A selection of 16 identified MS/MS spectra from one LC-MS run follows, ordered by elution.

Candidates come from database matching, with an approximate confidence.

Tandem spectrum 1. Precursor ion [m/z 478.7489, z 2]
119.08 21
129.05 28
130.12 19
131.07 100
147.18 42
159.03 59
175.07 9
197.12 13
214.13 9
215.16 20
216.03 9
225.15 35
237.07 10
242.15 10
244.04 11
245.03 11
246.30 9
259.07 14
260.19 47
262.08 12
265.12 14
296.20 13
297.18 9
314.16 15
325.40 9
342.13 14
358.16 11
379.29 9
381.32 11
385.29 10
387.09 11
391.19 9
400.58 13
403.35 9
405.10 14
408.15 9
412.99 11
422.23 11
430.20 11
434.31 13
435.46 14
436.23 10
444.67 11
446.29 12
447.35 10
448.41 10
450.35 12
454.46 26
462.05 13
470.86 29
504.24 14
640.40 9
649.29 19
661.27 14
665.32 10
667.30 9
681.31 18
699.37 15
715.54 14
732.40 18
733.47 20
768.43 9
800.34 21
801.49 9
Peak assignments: b2 (225.15), y7 (732.40), y6 (661.27), y8²⁺ (435.46), b3 (296.20), a2 (197.12), y4 (434.31), y2 (262.08), y1 (175.07), b4-H2O (391.19)
Best candidate: SHALNATSR
Probability correct: 90%
Could also be: n/a
Elemental formula: C38H65N15O14 | Monoisotopic mass: 955.4835 Da | Cleavages seen: 6 of 8 | Organism: Ruminiclostridium cellulolyticum

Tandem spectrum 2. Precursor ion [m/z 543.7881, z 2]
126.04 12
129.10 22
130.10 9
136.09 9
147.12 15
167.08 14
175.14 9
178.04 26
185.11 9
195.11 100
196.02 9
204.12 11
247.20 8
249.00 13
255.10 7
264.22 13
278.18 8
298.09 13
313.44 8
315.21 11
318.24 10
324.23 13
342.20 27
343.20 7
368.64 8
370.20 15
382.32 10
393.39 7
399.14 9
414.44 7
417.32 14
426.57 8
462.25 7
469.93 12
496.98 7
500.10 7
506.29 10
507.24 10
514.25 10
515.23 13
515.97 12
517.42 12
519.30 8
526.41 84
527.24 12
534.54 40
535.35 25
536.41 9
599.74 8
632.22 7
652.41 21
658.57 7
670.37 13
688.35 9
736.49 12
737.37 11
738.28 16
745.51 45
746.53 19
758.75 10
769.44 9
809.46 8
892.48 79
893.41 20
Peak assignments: b2 (195.11), y9 (892.48), y8 (745.51), p-H2O²⁺ (534.54), b3 (342.20), y1-H2O (129.10), b7-H2O (652.41), y9+i (893.41), y8+i (746.53), y1 (147.12), a2 (167.08), y4 (417.32), b7 (670.37), b3-H2O (324.23), y2 (204.12), y3 (318.24), b8 (769.44), y7 (688.35), b4 (399.14)
Best candidate: GHFGATVVNGK
Probability correct: 99%
Could also be: n/a
Elemental formula: C48H75N15O14 | Monoisotopic mass: 1085.5618 Da | Cleavages seen: 7 of 10 | Organism: Ruminiclostridium cellulolyticum

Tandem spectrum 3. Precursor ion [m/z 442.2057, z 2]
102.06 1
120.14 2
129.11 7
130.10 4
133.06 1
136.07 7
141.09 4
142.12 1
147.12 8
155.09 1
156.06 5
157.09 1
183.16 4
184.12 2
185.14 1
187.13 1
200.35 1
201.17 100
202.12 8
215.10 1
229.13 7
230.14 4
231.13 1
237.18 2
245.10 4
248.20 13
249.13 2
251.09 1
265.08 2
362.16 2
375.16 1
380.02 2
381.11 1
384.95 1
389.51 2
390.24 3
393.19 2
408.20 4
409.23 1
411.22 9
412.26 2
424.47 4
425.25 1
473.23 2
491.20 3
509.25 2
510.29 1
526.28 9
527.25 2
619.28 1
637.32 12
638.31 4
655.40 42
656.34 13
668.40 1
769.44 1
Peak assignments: a2 (201.17), y5 (655.40), y5+i (656.34), y2 (248.20), y5-H2O (637.32), y3 (411.22), y4 (526.28), y1 (147.12), y1-H2O (129.11), imm(Y) (136.07), b2 (229.13), y4-NH3 (509.25), y3+i (412.26), y4+i (527.25), y4-NH3+i (510.29)
Best candidate: DIEDYTK
Probability correct: 99%
Could also be: n/a
Elemental formula: C38H58N8O16 | Monoisotopic mass: 882.3971 Da | Cleavages seen: 5 of 6 | Organism: Methanothrix soehngenii

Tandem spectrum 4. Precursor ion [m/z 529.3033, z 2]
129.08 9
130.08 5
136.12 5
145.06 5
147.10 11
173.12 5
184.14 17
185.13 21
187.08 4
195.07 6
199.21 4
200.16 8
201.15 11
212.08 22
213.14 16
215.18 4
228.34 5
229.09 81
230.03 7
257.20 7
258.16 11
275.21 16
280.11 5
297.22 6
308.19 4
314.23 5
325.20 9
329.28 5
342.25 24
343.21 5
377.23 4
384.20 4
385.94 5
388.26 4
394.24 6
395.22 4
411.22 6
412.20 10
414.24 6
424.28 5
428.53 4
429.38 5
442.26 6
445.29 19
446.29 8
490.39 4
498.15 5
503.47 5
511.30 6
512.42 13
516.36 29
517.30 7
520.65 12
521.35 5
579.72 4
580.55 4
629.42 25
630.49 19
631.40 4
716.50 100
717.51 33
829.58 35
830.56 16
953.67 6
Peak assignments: y7 (716.50), b2 (229.09), y8 (829.58), y7+i (717.51), y5 (516.36), y6 (629.42), b3 (342.25), b2-NH3 (212.08), y4 (445.29), y2 (275.21), y8+i (830.56), p-H2O²⁺ (520.65), y2-NH3 (258.16), a2 (201.15), y1 (147.10), b4-NH3 (412.20), y1-H2O (129.08), b3-NH3 (325.20), y4+i (446.29), y2-H2O (257.20), y5+i (517.30), b4-H2O (411.22), b4 (429.38), a3 (314.23), y3 (388.26)
Best candidate: NNISLAGIQK
Probability correct: 99%
Could also be: n/a
Elemental formula: C45H80N14O15 | Monoisotopic mass: 1056.5928 Da | Cleavages seen: 8 of 9 | Organism: Ruminiclostridium cellulolyticum

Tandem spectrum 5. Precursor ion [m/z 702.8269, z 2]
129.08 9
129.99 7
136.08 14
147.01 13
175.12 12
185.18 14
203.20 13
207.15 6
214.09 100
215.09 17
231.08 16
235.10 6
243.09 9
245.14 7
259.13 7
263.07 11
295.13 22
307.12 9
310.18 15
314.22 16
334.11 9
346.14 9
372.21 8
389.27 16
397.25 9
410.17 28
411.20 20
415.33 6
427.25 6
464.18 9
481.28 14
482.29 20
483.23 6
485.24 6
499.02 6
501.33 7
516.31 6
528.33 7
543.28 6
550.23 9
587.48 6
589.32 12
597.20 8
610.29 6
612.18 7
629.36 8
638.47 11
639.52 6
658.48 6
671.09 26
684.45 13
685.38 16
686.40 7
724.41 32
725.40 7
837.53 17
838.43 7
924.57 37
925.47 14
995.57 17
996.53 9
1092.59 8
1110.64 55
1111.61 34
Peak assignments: y10 (1110.64), y8 (924.57), y10+i (1111.61), y6 (724.41), b3 (410.17), b2 (295.13), y4 (482.29), y7 (837.53), y9 (995.57), y2 (310.18), b4 (481.28), imm(Y) (136.08), y8+i (925.47), y1 (147.01), y9+i (996.53), b5-H2O (550.23), y1-H2O (129.08), y10-H2O (1092.59), y11²⁺ (629.36), y7+i (838.43), y6+i (725.40), y4+i (483.23), y5 (610.29)
Best candidate: FM(ox)DASINQATYK
Probability correct: 99%
Could also be: n/a
Elemental formula: C61H93N15O21S | Monoisotopic mass: 1403.6391 Da | Cleavages seen: 10 of 11 | Organism: Ruminiclostridium cellulolyticum

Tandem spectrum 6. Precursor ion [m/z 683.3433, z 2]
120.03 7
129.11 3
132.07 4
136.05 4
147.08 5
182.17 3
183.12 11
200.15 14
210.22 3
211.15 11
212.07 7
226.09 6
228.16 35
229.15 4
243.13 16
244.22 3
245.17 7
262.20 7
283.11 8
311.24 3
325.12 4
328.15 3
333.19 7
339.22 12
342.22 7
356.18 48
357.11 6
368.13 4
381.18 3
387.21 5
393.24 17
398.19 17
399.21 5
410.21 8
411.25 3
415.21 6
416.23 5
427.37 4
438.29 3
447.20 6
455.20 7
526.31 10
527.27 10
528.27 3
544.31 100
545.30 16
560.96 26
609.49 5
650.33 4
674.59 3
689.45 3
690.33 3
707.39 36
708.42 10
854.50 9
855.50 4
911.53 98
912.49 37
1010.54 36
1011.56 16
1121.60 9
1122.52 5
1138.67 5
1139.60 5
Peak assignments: y5 (544.31), y8 (911.53), b3 (356.18), y8+i (912.49), y6 (707.39), y9 (1010.54), b2 (228.16), y10-H2O²⁺ (560.96), y9+i (1011.56), y5+i (545.30), a2 (200.15), b3-NH3 (339.22), b2-NH3 (211.15), y6+i (708.42), y5-NH3 (527.27), y5-H2O (526.31), y7 (854.50), y10-NH3 (1121.60), y2-NH3 (245.17), y2 (262.20), b4 (455.20), y3 (333.19), imm(F) (120.03), b3+i (357.11), y4 (447.20), y1 (147.08), y10 (1138.67), y10-NH3+i (1122.52), a4 (427.37), imm(Y) (136.05), y7+i (855.50), y6-H2O (689.45), a3 (328.15), y5-NH3+i (528.27), b2-H2O (210.22), b4-NH3 (438.29), y1-H2O (129.11)
Best candidate: LNQVGFYPNADK
Probability correct: 99%
Could also be: n/a
Elemental formula: C62H92N16O19 | Monoisotopic mass: 1364.6725 Da | Cleavages seen: 10 of 11 | Organism: Ruminiclostridium cellulolyticum

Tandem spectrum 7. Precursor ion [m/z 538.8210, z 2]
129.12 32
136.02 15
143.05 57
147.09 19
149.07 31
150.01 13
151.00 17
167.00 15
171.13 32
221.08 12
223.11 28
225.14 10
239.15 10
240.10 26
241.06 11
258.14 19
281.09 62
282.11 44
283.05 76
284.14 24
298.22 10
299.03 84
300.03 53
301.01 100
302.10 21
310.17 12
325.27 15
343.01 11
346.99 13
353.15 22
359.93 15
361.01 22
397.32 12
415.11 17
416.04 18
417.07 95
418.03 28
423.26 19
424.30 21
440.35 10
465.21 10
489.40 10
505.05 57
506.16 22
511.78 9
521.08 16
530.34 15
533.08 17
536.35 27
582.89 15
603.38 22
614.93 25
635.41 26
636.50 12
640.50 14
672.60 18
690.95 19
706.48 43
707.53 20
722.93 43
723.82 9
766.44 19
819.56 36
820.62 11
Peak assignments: y6 (706.48), y7 (819.56), y1-H2O (129.12), y4 (536.35), b2-H2O (240.10), y5 (635.41), b3-H2O (353.15), b4-H2O (424.30), y6+i (707.53), y1 (147.09), y3 (423.26), b2 (258.14), imm(Y) (136.02), y2 (310.17), y5+i (636.50), y7+i (820.62)
Best candidate: EQIAVILYK
Probability correct: 99%
Could also be: n/a
Elemental formula: C51H85N11O14 | Monoisotopic mass: 1075.6277 Da | Cleavages seen: 7 of 8 | Organism: Ruminiclostridium cellulolyticum

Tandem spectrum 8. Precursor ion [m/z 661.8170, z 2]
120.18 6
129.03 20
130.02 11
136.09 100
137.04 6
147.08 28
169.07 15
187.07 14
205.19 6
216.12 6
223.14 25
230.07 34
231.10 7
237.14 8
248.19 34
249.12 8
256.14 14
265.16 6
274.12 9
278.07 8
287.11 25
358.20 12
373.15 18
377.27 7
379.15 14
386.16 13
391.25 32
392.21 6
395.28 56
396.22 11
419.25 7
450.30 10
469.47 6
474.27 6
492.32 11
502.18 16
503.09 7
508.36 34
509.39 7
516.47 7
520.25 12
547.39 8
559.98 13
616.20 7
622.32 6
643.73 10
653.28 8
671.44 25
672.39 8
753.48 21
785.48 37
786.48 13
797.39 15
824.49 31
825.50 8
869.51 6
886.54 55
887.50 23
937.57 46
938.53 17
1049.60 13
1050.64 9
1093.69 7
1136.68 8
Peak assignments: imm(Y) (136.09), y3 (395.28), y7 (886.54), y6 (785.48), y2 (248.19), y4 (508.36), y1 (147.08), y5 (671.44), y7+i (887.50), b7-H2O (797.39), b2-H2O (169.07), b3-H2O (256.14), b2 (187.07), y9-H2O²⁺ (559.98), y6+i (786.48), y8 (1049.60), b5-H2O (520.25), y3+i (396.22), b3 (274.12), y8+i (1050.64), y9 (1136.68), y5+i (672.39), b4-H2O (419.25), y8-H2O²⁺ (516.47), y3-H2O (377.27), y4+i (509.39), y7-NH3 (869.51), imm(F) (120.18)
Best candidate: EGSYTNYLFTK
Probability correct: 99%
Could also be: n/a
Elemental formula: C61H87N13O20 | Monoisotopic mass: 1321.6190 Da | Cleavages seen: 9 of 10 | Organism: Ruminiclostridium cellulolyticum

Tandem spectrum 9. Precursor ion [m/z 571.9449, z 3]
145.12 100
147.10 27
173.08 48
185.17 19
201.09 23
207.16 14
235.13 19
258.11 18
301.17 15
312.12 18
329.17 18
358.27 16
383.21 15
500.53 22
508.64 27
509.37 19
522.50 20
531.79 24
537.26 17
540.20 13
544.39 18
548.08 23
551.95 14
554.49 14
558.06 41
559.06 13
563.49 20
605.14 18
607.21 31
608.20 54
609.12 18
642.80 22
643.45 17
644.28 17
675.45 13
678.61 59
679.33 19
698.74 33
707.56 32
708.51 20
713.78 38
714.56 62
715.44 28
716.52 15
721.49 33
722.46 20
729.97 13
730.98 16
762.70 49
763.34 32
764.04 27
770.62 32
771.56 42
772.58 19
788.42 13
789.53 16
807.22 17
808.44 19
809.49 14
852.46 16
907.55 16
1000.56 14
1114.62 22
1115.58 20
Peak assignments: a2 (145.12), y5 (608.20), b2 (173.08), y13²⁺ (771.56), y9²⁺ (558.06), y6 (721.49), y12²⁺ (707.56), y10²⁺ (607.21), y1 (147.10), y11²⁺ (642.80), y9 (1114.62), y8²⁺ (500.53), y6+i (722.46), y5+i (609.12), y14²⁺ (807.22), y4 (537.26), b7²⁺ (358.27), y7 (852.46), b3 (301.17)
Best candidate: TAQEAVDFMIADM(ox)KK
Probability correct: 99%
Could also be: n/a
Elemental formula: C73H120N18O25S2 | Monoisotopic mass: 1712.8113 Da | Cleavages seen: 12 of 14 | Organism: Ruminiclostridium cellulolyticum

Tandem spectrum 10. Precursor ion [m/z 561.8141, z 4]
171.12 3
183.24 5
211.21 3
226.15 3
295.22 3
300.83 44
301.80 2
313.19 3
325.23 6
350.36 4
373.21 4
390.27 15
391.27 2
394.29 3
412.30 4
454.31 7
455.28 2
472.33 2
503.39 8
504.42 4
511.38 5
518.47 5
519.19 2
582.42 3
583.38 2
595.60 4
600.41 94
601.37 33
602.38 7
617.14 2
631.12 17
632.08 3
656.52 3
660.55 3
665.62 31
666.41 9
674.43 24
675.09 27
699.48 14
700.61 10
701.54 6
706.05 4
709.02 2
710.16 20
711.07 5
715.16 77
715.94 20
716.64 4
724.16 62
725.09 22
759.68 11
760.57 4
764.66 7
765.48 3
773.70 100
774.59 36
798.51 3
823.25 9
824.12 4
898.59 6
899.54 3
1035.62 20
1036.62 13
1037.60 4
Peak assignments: b15²⁺ (773.70), y5 (600.41), b14-H2O²⁺ (715.16), b14²⁺ (724.16), y5²⁺ (300.83), y5+i (601.37), b13-H2O²⁺ or y13-NH3²⁺ (665.62), b9 (1035.62), b12²⁺ (631.12), y3 (390.27), y6 (699.48), b9+i (1036.62), b16²⁺ (823.25), y4 (503.39), b8 (898.59), b9²⁺ (518.47), b2-H2O (183.24), y6²⁺ (350.36), b11²⁺ (595.60), y3-NH3 (373.21), y4+i (504.42), y7 (798.51), y5-H2O (582.42), b8+i (899.54), y3+i (391.27)
Best candidate: EATRDIVLHPGASVVVPINEK
Probability correct: 99%
Could also be: n/a
Elemental formula: C99H166N28O31 | Monoisotopic mass: 2243.2274 Da | Cleavages seen: 9 of 20 | Organism: Ruminiclostridium cellulolyticum

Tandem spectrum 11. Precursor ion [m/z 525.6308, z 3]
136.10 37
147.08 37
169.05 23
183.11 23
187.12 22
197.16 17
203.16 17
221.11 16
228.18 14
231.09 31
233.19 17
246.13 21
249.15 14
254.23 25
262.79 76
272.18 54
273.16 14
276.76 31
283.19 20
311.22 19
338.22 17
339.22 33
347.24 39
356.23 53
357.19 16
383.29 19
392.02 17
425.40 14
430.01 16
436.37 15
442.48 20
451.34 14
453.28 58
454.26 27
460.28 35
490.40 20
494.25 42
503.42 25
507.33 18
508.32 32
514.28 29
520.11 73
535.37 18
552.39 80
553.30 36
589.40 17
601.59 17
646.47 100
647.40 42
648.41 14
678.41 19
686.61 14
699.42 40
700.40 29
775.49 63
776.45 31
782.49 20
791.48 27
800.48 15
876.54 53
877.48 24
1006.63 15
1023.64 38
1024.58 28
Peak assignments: y6 (646.47), b5 (552.39), y7 (775.49), b4 (453.28), b3 (356.23), y8 (876.54), y6+i (647.40), b9²⁺ (494.25), b6 (699.42), y3 (347.24), y9 (1023.64), y1 (147.08), b5+i (553.30), y4 (460.28), b3-NH3 (339.22), b5²⁺ (276.76), y7+i (776.45), y9+i (1024.58), y9-H2O²⁺ (503.42), y8+i (877.48), y2 (246.13), b7-H2O (782.49), b5-NH3 (535.37), y5 (589.40), b3-H2O (338.22), b3+i (357.19), b7 (800.48), y2-H2O (228.18)
Best candidate: KINPVFTEGEITVK
Probability correct: 99%
Could also be: n/a
Elemental formula: C72H119N17O22 | Monoisotopic mass: 1573.8716 Da | Cleavages seen: 11 of 13 | Organism: Ruminiclostridium cellulolyticum

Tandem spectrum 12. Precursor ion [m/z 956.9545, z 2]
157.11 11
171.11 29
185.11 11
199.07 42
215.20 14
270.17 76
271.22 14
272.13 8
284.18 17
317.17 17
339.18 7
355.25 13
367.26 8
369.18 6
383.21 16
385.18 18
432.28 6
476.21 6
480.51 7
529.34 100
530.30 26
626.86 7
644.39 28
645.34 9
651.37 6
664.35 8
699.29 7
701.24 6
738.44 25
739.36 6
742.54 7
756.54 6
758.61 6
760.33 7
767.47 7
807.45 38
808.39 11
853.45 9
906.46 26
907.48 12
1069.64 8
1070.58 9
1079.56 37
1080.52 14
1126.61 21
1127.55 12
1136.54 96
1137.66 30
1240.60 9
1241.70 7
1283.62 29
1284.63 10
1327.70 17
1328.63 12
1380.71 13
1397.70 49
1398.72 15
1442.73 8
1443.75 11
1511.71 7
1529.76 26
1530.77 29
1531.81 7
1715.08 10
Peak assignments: y11 (1136.54), y13 (1397.70), y10 (1079.56), y11+i (1137.66), y12 (1283.62), y7 (738.44), b4-H2O (385.18), b3-H2O (284.18), y13+i (1398.72), b2 (215.20), y10+i (1080.52), y13-NH3 (1380.71), y1-H2O (157.11), y12+i (1284.63), y8 (853.45), y13²⁺ (699.29), b7-NH3 (760.33), y6 (651.37), y7+i (739.36), y4-NH3 (476.21)
Best candidate: LTSTINFGPEDSGTNGFR
Probability correct: 90%
Could also be: n/a
Elemental formula: C82H125N23O30 | Monoisotopic mass: 1911.8963 Da | Cleavages seen: 8 of 17 | Organism: Ruminiclostridium cellulolyticum

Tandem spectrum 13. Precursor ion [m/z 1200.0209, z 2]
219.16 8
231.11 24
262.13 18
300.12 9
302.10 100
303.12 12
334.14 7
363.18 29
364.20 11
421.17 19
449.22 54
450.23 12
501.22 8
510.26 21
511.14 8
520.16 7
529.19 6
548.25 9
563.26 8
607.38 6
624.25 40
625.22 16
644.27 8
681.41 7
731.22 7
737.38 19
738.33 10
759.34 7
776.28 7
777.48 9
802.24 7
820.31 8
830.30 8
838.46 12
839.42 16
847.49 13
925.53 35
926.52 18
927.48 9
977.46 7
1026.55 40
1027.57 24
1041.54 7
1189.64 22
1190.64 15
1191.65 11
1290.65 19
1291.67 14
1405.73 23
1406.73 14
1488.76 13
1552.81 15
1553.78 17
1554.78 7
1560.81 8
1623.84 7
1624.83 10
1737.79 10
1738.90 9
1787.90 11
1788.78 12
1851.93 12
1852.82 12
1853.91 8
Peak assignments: b3 (302.10), b4 (449.22), y5 (624.25), y9 (1026.55), y8 (925.53), y3 (363.18), y9+i (1027.57), b2 (231.11), y12 (1405.73), y10 (1189.64), y4 (510.26), a4 (421.17), y6 (737.38), y11 (1290.65), y8+i (926.52), y2 (262.13), y13+i (1553.78), y5+i (625.22), y10+i (1190.64), y13 (1552.81), y11+i (1291.67), y12+i (1406.73), b8 (847.49), y16+i (1852.82), y7 (838.46), b4+i (450.23), y16 (1851.93), y6+i (738.33), y15 (1737.79), y15+i (1738.90), b5 (548.25), b8-NH3 (830.30), b6-H2O (644.27), y4+i (511.14), b7 (776.28), b7-NH3 (759.34), a5 (520.16), y14 (1623.84), b9-NH3 (977.46), y5-NH3 (607.38)
Best candidate: DDAFVNNAM(ox)DTYTSTLNFTDK
Probability correct: 99%
Could also be: n/a
Elemental formula: C102H151N25O40S | Monoisotopic mass: 2398.0271 Da | Cleavages seen: 18 of 20 | Organism: Ruminiclostridium cellulolyticum

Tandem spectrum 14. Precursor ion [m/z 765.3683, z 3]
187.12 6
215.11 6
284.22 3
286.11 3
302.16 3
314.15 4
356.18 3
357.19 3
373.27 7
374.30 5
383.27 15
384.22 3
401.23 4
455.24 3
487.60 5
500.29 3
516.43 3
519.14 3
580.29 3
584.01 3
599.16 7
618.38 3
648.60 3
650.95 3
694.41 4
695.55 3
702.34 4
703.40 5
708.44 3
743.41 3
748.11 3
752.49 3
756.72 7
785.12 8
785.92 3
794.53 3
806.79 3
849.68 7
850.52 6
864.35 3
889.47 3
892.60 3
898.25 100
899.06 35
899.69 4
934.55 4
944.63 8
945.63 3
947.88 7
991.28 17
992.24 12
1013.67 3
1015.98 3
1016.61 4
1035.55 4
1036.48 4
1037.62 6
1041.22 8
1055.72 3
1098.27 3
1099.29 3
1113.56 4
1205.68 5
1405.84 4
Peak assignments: y16²⁺ (898.25), y18²⁺ (991.28), b4-H2O (383.27), y14²⁺ (785.12), y15²⁺ (849.68), b2 (215.11), a2 (187.12), b4 (401.23), y20²⁺ (1098.27), y4 (516.43), b7-H2O (708.44), y7 (743.41), a3 (286.11), b5 (500.29)
Best candidate: VDVSVPEEYMGDVMGGLNARR
Probability correct: 98%
Could also be: n/a
Elemental formula: C96H156N28O33S2 | Monoisotopic mass: 2293.0831 Da | Cleavages seen: 9 of 20 | Organism: Ruminiclostridium cellulolyticum

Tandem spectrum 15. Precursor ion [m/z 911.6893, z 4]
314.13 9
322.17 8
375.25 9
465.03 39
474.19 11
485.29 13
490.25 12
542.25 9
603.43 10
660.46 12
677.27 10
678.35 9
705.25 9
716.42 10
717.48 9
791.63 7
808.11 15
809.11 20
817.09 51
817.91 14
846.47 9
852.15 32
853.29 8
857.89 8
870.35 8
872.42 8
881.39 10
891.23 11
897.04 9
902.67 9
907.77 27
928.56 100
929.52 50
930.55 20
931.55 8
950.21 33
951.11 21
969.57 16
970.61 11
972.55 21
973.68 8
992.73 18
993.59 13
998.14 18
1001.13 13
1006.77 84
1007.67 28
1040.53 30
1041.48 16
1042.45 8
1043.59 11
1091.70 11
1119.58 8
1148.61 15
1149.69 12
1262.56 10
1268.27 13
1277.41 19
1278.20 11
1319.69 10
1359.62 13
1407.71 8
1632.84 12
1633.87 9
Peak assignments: y8 (928.56), b20²⁺ (1006.77), y15²⁺ (817.09), y8+i (929.52), y8²⁺ (465.03), b19²⁺ (950.21), b26³⁺ (852.15), b11 (1040.53), b26²⁺ (1277.41), b11+i (1041.48), b10 (969.57), y10 (1148.61), b26-H2O²⁺ (1268.27), b10²⁺ (485.29), y4 (490.25), y15 (1632.84), y10+i (1149.69), y12²⁺ (660.46), y9 (1091.70), b10+i (970.61), y11 (1262.56), y12 (1319.69), y5 (603.43), y6 (716.42), y15+i (1633.87), y3 (375.25), b22²⁺ or b12-H2O (1119.58), b9 (870.35), b3 (322.17)
Best candidate: ALHMGGDTSVAPFKDGSLNIPESGNGYPDILDEAR
Probability correct: 99%
Could also be: n/a
Elemental formula: C157H243N43O55S | Monoisotopic mass: 3642.7260 Da | Cleavages seen: 15 of 34 | Organism: Ruminiclostridium cellulolyticum

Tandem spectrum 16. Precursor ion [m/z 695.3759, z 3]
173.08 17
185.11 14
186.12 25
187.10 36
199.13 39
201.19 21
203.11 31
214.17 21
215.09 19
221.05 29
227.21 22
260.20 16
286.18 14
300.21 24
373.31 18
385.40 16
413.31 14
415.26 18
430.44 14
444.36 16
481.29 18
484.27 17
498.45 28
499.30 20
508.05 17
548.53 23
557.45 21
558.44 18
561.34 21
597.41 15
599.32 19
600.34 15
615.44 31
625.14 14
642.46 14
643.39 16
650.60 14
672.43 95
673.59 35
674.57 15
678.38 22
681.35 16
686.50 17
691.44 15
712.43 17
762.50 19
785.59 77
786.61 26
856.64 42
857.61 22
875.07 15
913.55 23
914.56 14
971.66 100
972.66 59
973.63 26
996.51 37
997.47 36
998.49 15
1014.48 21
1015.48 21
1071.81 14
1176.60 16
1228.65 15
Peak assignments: y9 (971.66), y6 (672.43), y7 (785.59), y9+i (972.66), y8 (856.64), a2 (199.13), b10-H2O (996.51), y6+i (673.59), b5 (498.45), y7+i (786.61), b11-H2O²⁺ (548.53), b9 (913.55), y8+i (857.61), b2 (227.21), y5 (557.45), b10 (1014.48), y3 (373.31), b10²⁺ (508.05), y4 (444.36), y2 (260.20), b12 (1228.65), b9+i (914.56), b13²⁺ (650.60)
Best candidate: LLGDVNGDETVDAIDLAILK
Probability correct: 99%
Could also be: n/a
Elemental formula: C91H154N22O33 | Monoisotopic mass: 2083.1049 Da | Cleavages seen: 12 of 19 | Organism: Ruminiclostridium cellulolyticum

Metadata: Cell pellets lysed in SDS/DTT buffer at 60 °C, TCA/acetone precipitation, filter-aided sample preparation with Trypsin/LysC digestion; 2D-LC-MS/MS, label-free, on an Orbitrap instrument. Experimental condition: organism: Ruminiclostridium cellulolyticum + Desulfovibrio vulgaris + Methanospirillum hungatei + Methanosaeta concilii; strain: H10 + Hildenborough + JF-1 + GP6; material: cells (quad-culture cell pellet); medium: modified VM medium with 10 g/L cellulose. The protease here was trypsin. Precursors were fragmented using HCD; instrument: LTQ Orbitrap Elite. Expect fragment mass errors of up to 0.5 m/z.